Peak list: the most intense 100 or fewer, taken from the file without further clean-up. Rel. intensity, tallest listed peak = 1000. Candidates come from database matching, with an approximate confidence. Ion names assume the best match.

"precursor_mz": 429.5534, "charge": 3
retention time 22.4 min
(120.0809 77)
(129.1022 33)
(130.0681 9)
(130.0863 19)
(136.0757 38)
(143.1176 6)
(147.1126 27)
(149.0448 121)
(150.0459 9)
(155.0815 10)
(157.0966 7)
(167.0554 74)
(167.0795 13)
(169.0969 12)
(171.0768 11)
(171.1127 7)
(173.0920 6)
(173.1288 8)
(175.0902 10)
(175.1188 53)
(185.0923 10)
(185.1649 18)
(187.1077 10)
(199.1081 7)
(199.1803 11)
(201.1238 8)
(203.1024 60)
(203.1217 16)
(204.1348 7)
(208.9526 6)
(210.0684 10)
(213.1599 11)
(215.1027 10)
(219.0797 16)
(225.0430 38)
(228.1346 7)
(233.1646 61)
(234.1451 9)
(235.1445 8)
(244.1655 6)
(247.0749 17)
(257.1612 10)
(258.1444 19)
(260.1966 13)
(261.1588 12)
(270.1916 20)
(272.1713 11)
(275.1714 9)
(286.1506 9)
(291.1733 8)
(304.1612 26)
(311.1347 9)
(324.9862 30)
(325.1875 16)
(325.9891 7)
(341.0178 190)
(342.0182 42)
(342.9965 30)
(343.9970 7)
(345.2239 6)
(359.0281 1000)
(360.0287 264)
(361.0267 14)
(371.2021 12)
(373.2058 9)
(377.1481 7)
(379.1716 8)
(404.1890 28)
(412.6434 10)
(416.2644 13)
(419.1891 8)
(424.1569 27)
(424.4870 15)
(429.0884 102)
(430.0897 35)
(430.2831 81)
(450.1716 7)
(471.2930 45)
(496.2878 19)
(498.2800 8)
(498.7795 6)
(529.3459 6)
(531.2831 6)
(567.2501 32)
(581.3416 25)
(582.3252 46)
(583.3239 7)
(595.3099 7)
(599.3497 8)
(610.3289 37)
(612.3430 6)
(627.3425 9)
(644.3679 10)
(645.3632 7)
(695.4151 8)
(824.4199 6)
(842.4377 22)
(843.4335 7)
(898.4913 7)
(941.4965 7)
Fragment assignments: 147.1126 y1 +K, 234.1451 y2 +S, 371.2021 y3 +H, 612.3430 y5 +QL, 842.4377 y7 +TE, 941.4965 y8 +V, 215.1027 b2 +VD, 129.1022 y1-H2O, 130.0863 y1-NH3, 595.3099 y5-NH3, 824.4199 y7-H2O, 187.1077 a2, 843.4335 y7 isotope
Top hit: VDMVTEQLHSK, strong, 90%
Theoretical neutral mass: 1285.6336 Da; Intensity explained: 5%; Neutral mass: 1285.638 Da; Residues whose order the peaks leave open: V1-D2, T5-E6, Q7-L8

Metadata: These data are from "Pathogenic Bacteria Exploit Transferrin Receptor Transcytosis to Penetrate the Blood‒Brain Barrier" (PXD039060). The specimen is from Homo sapiens. The digesting enzyme was trypsin. The fragmentation method was HCD, and the measurements were made on Q Exactive HF.